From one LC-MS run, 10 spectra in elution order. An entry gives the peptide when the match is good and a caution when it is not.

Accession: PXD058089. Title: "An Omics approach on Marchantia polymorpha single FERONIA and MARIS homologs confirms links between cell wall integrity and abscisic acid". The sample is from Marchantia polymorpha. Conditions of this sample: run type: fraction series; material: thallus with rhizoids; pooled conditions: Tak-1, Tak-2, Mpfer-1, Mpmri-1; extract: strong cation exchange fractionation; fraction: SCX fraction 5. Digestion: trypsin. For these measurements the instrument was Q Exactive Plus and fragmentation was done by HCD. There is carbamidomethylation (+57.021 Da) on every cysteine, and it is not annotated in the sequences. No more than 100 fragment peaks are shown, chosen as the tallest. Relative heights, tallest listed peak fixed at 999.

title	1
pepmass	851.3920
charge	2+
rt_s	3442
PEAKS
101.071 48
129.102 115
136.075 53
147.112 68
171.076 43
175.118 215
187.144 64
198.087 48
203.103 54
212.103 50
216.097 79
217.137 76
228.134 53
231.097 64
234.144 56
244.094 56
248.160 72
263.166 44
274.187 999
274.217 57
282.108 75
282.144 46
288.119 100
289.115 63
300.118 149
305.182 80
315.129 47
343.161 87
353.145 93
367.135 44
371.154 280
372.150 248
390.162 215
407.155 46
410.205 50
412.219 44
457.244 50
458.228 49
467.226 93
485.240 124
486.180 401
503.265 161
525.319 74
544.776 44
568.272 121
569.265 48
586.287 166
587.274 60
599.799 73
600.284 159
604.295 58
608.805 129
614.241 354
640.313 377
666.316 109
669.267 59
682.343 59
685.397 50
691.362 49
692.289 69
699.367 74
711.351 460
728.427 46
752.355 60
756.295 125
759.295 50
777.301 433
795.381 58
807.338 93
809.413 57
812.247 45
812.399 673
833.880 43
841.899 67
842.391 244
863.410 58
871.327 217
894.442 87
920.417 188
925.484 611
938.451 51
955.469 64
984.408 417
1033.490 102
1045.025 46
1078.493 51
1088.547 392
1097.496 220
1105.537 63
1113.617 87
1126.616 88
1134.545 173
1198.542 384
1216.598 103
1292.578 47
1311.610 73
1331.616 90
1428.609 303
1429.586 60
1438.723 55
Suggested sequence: SSNTLTIIDSGCGM(+15.99)TK isolated at M+1
Match confidence: 0.90
Other candidates: n/a
PTMs: oxidation on M14 | Stretches of unproven order: S1-N3, G11-M14
Interpreted peaks: 984.408 y9, 1198.542 y11, 372.150 b4-H2O, 842.391 prec-NH3²⁺, 1097.496 y10, 871.327 y8, 390.162 b4, 920.417 y9-CH4SO, 1134.545 y11-CH4SO, 586.287 b6-H2O, 756.295 y7, 485.240 b5-H2O, 129.102 y1-H2O, 1033.490 y10-CH4SO, 699.367 b7-H2O, 1311.610 y12, 248.160 y2, 147.112 y1, 841.899 prec-H2O²⁺, 289.115 b3, 587.274 b6-NH3, 669.267 y6, 604.295 b6

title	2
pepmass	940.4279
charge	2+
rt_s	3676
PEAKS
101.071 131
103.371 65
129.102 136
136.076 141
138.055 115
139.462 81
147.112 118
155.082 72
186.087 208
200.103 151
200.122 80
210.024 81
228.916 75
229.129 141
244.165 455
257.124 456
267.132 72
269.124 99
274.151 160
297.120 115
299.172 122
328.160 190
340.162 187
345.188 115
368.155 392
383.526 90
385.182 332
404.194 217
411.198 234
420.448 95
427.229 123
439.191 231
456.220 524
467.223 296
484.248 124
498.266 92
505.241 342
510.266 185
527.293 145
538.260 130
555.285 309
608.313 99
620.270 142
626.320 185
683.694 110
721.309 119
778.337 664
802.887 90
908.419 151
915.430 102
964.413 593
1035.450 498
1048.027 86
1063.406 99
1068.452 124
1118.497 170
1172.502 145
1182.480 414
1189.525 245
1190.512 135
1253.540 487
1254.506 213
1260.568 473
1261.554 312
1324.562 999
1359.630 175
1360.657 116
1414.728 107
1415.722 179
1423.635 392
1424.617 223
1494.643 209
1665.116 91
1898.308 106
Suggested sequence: AGGAQAVAAM(+15.99)AWGTDTCPK isolated at M+1
Match confidence: 0.99
Other candidates: n/a
PTMs: oxidation on M10 | Stretches of unproven order: A1-G3
Interpreted peaks: 1324.562 y12, 778.337 y7, 964.413 y8, 456.220 b6, 1035.450 y9, 1253.540 y11, 1260.568 y12-CH4SO, 257.124 b4, 244.165 y2, 1182.480 y10, 368.155 b5-NH3, 1423.635 y13, 505.241 y4, 385.182 b5, 555.285 b7, 1189.525 y11-CH4SO, 439.191 b6-NH3, 404.194 y3, 1494.643 y14, 186.087 b3, 328.160 int(GAQA), 626.320 b8, 1359.630 y13-CH4SO, 200.103 int(AQ), 527.293 a7, 620.270 y5, 229.129 a4, 129.102 y1-H2O, 101.071 a2, 538.260 b7-NH3, 299.172 int(QAV), 721.309 y6, 147.112 y1, 915.430 b11, 608.313 b8-H2O

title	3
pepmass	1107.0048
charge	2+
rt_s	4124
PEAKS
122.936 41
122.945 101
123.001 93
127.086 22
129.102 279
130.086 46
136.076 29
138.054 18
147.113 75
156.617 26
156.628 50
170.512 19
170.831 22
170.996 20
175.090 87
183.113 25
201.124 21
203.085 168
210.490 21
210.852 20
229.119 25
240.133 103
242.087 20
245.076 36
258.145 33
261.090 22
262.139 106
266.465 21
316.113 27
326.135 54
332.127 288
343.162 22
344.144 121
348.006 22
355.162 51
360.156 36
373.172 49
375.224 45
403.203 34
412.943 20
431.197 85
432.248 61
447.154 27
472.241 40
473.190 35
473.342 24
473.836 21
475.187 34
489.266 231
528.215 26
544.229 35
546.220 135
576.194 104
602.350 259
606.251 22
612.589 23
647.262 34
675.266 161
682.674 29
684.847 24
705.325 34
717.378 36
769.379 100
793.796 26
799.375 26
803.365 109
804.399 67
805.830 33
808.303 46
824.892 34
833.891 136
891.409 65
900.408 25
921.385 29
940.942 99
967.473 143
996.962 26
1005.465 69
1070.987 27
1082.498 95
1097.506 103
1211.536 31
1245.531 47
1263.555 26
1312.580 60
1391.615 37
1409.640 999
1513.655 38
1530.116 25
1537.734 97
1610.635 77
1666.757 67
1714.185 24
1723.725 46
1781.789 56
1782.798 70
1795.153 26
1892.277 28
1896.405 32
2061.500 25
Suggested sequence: AMEVDEKPTEDYSDIGGLDK isolated at M+1
Match confidence: 0.99
Other candidates: n/a
PTMs: none | Stretches of unproven order: none
Interpreted peaks: 1409.640 y13, 332.127 b3, 129.102 y1-H2O, 602.350 y6, 489.266 y5, 203.085 b2, 675.266 b6, 967.473 y9, 833.891 y15²⁺, 546.220 b5, 344.144 int(EVD), 803.365 b7, 262.139 y2, 240.133 int(EK-H2O), 1097.506 prec-H2O²⁺, 769.379 y14²⁺, 940.942 y17²⁺, 1537.734 y14, 1082.498 y10, 175.090 a2, 431.197 b4, 1610.635 b14, 147.113 y1, 1782.798 y16 M+1, 1005.465 y18²⁺, 804.399 y8, 1666.757 y15, 891.409 y16²⁺, 432.248 y4, 1312.580 y12, 1781.789 y16, 326.135 int(EVD-H2O), 355.162 int(DEK-H2O), 373.172 int(DEK), 1245.531 b11, 130.086 y1-NH3, 1723.725 b15, 375.224 y3, 472.241 y5-NH3, 1391.615 y13-H2O, 360.156 int(MEV), 245.076 int(DE), 717.378 y7, 473.190 int(EVDE), 705.325 y13²⁺, 475.187 int(MEVD), 824.892 y15-H2O²⁺, 403.203 a4, 805.830 b14²⁺, 258.145 int(EK), 1211.536 y11, 136.076 imm. Y, 1070.987 y19²⁺, 528.215 b5-H2O, 996.962 y18-NH3²⁺, 229.119 int(EV), 900.408 b8, 343.162 int(DIGG), 261.090 int(ME), 201.124 int(EV-CO)

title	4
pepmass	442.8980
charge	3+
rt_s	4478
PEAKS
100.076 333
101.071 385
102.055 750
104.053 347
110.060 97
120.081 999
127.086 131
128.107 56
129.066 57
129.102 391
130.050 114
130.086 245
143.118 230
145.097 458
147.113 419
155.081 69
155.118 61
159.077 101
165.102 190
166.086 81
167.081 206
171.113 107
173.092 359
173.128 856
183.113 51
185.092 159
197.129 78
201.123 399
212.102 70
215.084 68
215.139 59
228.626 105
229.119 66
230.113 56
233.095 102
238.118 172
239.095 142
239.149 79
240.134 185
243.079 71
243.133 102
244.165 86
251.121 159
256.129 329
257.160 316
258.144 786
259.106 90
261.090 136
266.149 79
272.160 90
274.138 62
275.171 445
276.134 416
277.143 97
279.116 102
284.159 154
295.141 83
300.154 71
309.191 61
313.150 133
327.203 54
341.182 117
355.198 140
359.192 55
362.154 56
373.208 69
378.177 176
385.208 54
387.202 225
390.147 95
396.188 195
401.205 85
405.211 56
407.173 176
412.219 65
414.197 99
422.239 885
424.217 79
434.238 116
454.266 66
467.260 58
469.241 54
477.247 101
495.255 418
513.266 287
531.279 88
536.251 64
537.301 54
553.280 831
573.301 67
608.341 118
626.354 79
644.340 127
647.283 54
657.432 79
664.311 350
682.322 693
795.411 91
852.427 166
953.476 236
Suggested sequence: ATTVTGLEMFQK isolated at M+1
Match confidence: 0.99
Other candidates: n/a
PTMs: none | Stretches of unproven order: A1-T2
Interpreted peaks: 120.081 imm. F, 422.239 y3, 173.128 int(TV-CO), 553.280 y4, 258.144 y2-NH3, 102.055 imm. E, 682.322 y5, 145.097 a2, 275.171 y2, 147.113 y1, 276.134 int(FQ), 201.123 int(TV), 129.102 y1-H2O, 101.071 imm. Q, 173.092 b2, 664.311 y5-H2O, 104.053 imm. M, 256.129 b3-H2O, 257.160 y2-H2O, 513.266 b6-H2O, 130.086 y1-NH3, 953.476 y8, 143.118 int(GL-CO), 407.173 int(MFQ), 852.427 y7, 251.121 int(MF-CO), 355.198 b4-H2O, 261.090 int(EM), 171.113 int(GL), 279.116 int(MF), 243.133 int(LE), 233.095 int(EM-CO), 159.077 int(TG), 277.143 y4²⁺, 795.411 y6, 272.160 int(TGL), 531.279 b6, 401.205 int(TGLE), 626.354 b7-H2O, 243.079 int(EM-H2O), 300.154 int(GLE), 373.208 b4, 155.081 b2-H2O, 536.251 y4-NH3, 274.138 b3, 215.139 int(LE-CO), 405.211 y3-NH3, 359.192 int(TVTG), 183.113 int(TV-H2O)

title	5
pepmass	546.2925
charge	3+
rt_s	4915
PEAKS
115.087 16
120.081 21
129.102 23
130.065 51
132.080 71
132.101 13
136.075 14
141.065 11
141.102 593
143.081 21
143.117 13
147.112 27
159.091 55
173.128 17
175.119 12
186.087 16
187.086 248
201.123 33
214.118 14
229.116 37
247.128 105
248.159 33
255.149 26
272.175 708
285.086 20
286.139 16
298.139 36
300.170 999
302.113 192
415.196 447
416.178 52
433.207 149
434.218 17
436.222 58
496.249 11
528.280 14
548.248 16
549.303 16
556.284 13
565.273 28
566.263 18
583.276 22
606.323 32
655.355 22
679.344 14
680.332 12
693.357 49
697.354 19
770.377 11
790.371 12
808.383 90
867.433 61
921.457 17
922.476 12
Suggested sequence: ANNTLSIIDSGIGMTK isolated at M+2
Match confidence: 0.90
Other candidates: n/a
PTMs: none | Stretches of unproven order: A1-N2, N3-I7, G13-M14
Interpreted peaks: 808.383 y8, 436.222 y4, 693.357 y7, 248.159 y2, 606.323 y6, 147.112 y1, 129.102 y1-H2O, 583.276 b6-H2O, 697.354 b7-NH3, 921.457 y9, 549.303 y5, 186.087 b2, 790.371 y8-H2O, 496.249 b5-H2O

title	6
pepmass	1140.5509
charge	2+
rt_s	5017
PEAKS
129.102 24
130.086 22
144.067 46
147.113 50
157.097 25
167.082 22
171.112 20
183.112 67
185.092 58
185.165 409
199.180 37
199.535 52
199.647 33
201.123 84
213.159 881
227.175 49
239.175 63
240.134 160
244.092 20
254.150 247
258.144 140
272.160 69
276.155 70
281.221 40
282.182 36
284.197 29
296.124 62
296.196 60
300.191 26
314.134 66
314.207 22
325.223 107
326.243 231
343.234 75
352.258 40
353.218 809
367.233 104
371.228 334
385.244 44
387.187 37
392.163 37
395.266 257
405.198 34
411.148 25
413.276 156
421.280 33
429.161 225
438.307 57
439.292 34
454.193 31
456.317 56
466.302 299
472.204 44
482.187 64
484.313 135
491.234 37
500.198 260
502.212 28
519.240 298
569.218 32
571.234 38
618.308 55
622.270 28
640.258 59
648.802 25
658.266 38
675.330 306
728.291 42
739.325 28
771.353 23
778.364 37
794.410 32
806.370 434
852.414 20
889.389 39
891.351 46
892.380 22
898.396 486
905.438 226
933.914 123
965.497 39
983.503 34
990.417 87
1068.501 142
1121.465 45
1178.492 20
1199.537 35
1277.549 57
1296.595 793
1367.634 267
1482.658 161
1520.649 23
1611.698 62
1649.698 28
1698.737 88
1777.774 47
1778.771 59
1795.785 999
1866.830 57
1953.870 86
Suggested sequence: VIISAPSEDAPMYVMGVNEEK isolated at M+1
Match confidence: 0.99
Other candidates: n/a
PTMs: none | Stretches of unproven order: V1-I2
Interpreted peaks: 1795.785 y16, 213.159 b2, 1296.595 y11, 898.396 y16²⁺, 806.370 y7, 185.165 a2, 675.330 y6, 466.302 b5-H2O, 519.240 y4, 1367.634 y12, 500.198 int(PSEDA), 395.266 b4-H2O, 254.150 int(ISA-H2O), 326.243 b3, 905.438 y8, 429.161 int(PSED), 1482.658 y13, 413.276 b4, 1068.501 y9, 258.144 y2-H2O, 484.313 b5, 933.914 y17²⁺, 1698.737 y15, 1953.870 y18, 201.123 int(IS), 276.155 y2, 272.160 int(ISA), 183.112 int(IS-H2O), 314.134 int(PSE), 296.124 int(PSE-H2O), 1611.698 y14, 296.196 int(IIS-H2O), 1778.771 y16-NH3, 185.092 int(PS), 1866.830 y17, 456.317 a5, 618.308 y5, 147.113 y1, 227.175 int(II), 1777.774 y16-H2O, 472.204 int(VNEE), 385.244 int(IISA), 889.389 y16-H2O²⁺, 965.497 b10-H2O, 199.180 int(II-CO), 491.234 int(PMYV), 387.187 y3-H2O, 392.163 int(PMY), 1199.537 y10, 405.198 y3, 983.503 b10, 622.270 int(PMYVM), 502.212 y4-NH3, 648.802 y11²⁺, 157.097 int(GV), 129.102 y1-H2O, 130.086 y1-NH3, 167.082 int(PS-H2O), 314.207 int(IIS), 244.092 int(NE)

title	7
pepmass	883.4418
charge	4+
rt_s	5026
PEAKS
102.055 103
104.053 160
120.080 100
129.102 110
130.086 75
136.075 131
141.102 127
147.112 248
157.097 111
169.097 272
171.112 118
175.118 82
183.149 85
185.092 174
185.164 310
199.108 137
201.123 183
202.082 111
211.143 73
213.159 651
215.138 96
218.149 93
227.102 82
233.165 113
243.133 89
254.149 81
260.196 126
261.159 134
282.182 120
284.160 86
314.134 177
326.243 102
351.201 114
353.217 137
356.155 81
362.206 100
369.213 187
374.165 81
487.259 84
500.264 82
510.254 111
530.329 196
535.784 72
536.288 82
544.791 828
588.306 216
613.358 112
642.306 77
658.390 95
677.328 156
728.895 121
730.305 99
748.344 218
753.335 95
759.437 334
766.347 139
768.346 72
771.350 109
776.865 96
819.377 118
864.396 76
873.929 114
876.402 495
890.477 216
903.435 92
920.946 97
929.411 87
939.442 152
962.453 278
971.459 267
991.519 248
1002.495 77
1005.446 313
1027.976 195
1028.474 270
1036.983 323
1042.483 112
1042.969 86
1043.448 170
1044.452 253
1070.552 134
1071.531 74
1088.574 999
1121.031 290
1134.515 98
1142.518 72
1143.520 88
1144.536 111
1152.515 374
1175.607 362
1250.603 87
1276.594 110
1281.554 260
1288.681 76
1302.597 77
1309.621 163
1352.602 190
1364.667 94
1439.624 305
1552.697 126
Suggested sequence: SPEPVSSSPAPDVPHENITMPALSPTMTQGNVLK isolated at M+2
Match confidence: 0.99
Other candidates: n/a
PTMs: none | Stretches of unproven order: S1-P2, P4-V5, P9-A10, P11-N17, P21-A22, G30-V32
Interpreted peaks: 1088.574 y10, 544.791 y10²⁺, 213.159 int(VL), 1175.607 y11, 759.437 y7, 1036.983 b20²⁺, 185.164 int(VL-CO), 1121.031 b22²⁺, 962.453 b19-H2O²⁺, 169.097 int(PA), 1028.474 b20-NH3²⁺, 971.459 b19²⁺, 147.112 y1, 991.519 y9, 588.306 y11²⁺, 890.477 y8, 530.329 y5, 1027.976 b20-H2O²⁺, 369.213 int(PALS), 201.123 int(LS), 314.134 b3, 185.092 b2, 104.053 imm. M, 939.442 b10, 199.108 int(PT), 141.102 int(PA-CO), 260.196 y2, 728.895 y14²⁺, 282.182 int(PAL), 171.112 int(PT-CO), 510.254 b5, 157.097 a2, 129.102 y1-H2O, 771.350 b8, 102.055 imm. E, 920.946 b18²⁺, 215.138 int(IT), 753.335 b8-H2O, 658.390 y6, 284.160 int(PVS), 487.259 y9-H2O²⁺, 536.288 y10-H2O²⁺ M+1, 227.102 int(PE), 864.396 b17²⁺, 1288.681 y12, 130.086 y1-NH3, 535.784 y10-H2O²⁺

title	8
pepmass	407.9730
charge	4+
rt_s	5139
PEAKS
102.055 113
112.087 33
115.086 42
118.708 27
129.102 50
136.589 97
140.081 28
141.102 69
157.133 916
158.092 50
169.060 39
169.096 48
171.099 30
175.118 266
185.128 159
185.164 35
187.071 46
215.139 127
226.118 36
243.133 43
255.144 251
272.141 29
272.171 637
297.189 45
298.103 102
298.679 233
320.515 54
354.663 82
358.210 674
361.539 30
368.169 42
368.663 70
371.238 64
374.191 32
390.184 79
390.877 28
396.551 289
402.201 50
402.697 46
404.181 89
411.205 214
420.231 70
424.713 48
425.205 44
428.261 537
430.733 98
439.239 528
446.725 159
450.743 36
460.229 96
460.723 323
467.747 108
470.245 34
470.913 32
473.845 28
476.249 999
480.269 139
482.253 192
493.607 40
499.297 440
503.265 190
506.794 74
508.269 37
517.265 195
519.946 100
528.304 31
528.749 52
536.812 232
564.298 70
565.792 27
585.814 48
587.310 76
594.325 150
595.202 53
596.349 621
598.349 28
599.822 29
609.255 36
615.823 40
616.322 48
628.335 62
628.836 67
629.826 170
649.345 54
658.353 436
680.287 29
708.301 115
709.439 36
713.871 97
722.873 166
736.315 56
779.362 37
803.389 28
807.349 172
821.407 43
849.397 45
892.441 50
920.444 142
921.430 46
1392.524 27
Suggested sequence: ALEGADIVIIPAGVPR plus a calcium ion in place of two protons (+37.947 Da), site not determined
Match confidence: 0.45
Other candidates: ALEGADLVIIPAGVPR, carrying a calcium ion in place of two protons (+37.947 Da) at an undetermined site (confidence 0.45)
I/L variants: identical fragment masses.
Interpreted peaks (top candidate): 157.133 a2, 272.171 y2, 596.349 y6, 428.261 y4, 499.297 y5, 658.353 y13²⁺, 175.118 y1, 255.144 y2-NH3, 298.679 y6²⁺, 807.349 b8, 722.873 y14²⁺, 185.128 b2, 594.325 y11²⁺, 920.444 b9, 215.139 int(LE-CO), 102.055 imm. E, 713.871 y14-H2O²⁺, 136.589 y2²⁺, 141.102 int(PA-CO), 371.238 y3, 649.345 y13-H2O²⁺, 595.202 b6, 892.441 a9, 158.092 y1-NH3, 169.096 int(PA), 585.814 y11-NH3²⁺, 187.071 int(EG), 243.133 int(LE), 169.060 int(EG-H2O), 779.362 a8, 709.439 y7, 226.118 int(PAG), 112.087 imm. R-NH3

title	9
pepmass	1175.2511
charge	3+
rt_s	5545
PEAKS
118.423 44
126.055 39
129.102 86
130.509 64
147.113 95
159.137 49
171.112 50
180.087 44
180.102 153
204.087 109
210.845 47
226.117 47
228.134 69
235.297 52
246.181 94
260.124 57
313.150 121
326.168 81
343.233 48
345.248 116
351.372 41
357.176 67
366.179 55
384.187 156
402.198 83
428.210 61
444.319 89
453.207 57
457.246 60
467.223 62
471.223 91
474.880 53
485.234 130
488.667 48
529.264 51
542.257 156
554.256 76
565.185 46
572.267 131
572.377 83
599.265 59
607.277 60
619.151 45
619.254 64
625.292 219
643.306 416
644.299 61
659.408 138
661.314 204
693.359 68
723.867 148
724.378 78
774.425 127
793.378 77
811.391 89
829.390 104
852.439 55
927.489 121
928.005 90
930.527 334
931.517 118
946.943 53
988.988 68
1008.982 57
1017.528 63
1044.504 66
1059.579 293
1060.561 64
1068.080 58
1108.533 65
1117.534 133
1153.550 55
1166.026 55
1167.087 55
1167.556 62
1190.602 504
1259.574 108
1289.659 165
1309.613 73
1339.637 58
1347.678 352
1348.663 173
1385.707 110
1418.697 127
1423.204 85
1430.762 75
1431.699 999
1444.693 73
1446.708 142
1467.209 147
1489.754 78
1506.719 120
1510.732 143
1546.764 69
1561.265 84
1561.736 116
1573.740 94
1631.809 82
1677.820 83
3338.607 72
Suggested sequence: TGTAATSAPAPPREPTPLEMGAEVMEGVDSGAVVVK isolated at M+1
Match confidence: 0.99
Other candidates: n/a
PTMs: none | Stretches of unproven order: T1-T3, S7-A8, P9-A10, P11-E19, G27-V28, G31-A32
Interpreted peaks: 1431.699 y28²⁺, 1190.602 y12, 643.306 b8-H2O, 1347.678 y26²⁺, 930.527 y10, 1059.579 y11, 661.314 b8, 1289.659 y13, 384.187 b5-H2O, 1467.209 b30-H2O²⁺, 1510.732 y30²⁺, 659.408 y7, 1117.534 b23²⁺, 572.267 b7-H2O, 485.234 b6-H2O, 1418.697 y14, 774.425 y8, 313.150 b4-H2O, 345.248 y3, 829.390 b10, 147.113 y1, 246.181 y2, 471.223 int(PLEM), 444.319 y4, 811.391 b10-H2O, 129.102 y1-H2O, 1423.204 y28-NH3²⁺, 1561.265 y31²⁺, 402.198 b5, 572.377 y6, 1677.820 y17, 1489.754 y15, 1546.764 y16, 228.134 int(GAV), 988.988 b20²⁺, 357.176 int(TSAP), 1044.504 b22-NH3²⁺, 1108.533 b23-H2O²⁺, 457.246 y10-NH3²⁺, 260.124 b3, 1008.982 b21-NH3²⁺, 1167.087 b24²⁺, 171.112 int(AV)

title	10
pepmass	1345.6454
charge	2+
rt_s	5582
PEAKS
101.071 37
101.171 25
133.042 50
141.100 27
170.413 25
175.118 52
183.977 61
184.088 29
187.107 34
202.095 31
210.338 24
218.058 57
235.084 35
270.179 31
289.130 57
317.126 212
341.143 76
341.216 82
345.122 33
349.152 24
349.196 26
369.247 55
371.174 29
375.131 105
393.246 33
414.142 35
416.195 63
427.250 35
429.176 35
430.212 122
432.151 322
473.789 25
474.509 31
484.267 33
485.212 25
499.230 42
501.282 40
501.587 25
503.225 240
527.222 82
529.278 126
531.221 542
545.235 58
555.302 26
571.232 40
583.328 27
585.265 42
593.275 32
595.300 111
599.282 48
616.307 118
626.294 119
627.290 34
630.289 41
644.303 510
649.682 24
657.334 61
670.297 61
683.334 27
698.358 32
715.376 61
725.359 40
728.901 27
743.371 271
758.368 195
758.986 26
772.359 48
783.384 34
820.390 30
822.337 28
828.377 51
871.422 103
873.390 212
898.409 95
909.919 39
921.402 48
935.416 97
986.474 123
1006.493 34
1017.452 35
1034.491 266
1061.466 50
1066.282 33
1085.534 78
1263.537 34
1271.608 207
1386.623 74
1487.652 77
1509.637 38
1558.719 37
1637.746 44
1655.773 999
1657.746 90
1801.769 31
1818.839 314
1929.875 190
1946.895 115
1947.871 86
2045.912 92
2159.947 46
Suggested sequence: DVCGVLVQYPATDGEVIDYSDFVK isolated at M+1
Match confidence: 0.99
Other candidates: n/a
PTMs: only the fixed ones | Stretches of unproven order: D1-C3, A11-T12, G14-E15, S20-D21, F22-K24
Interpreted peaks: 1655.773 y15, 531.221 b5, 644.303 b6, 432.151 b4, 1818.839 y16, 743.371 b7, 1034.491 b9, 503.225 a5, 317.126 int(VCG), 873.390 y7, 1271.608 y11, 758.368 y6, 1929.875 y17-NH3, 986.474 y8, 430.212 int(CGVL), 626.294 b6-H2O, 616.307 a6, 1946.895 y17, 595.300 y5, 375.131 b3, 871.422 b8, 341.216 int(LVQ), 1085.534 y9, 1386.623 y12, 416.195 int(VCGV), 715.376 a7, 218.058 int(CG), 369.247 int(GVLV), 828.377 y15²⁺, 133.042 imm. C(cam), 1637.746 y15-H2O, 571.232 int(PATDGE), 725.359 b7-H2O, 909.919 y16²⁺, 1558.719 y14, 101.071 imm. Q, 1017.452 b9-NH3, 414.142 b4-H2O, 1006.493 a9, 187.107 a2, 393.246 y3, 270.179 int(GVL)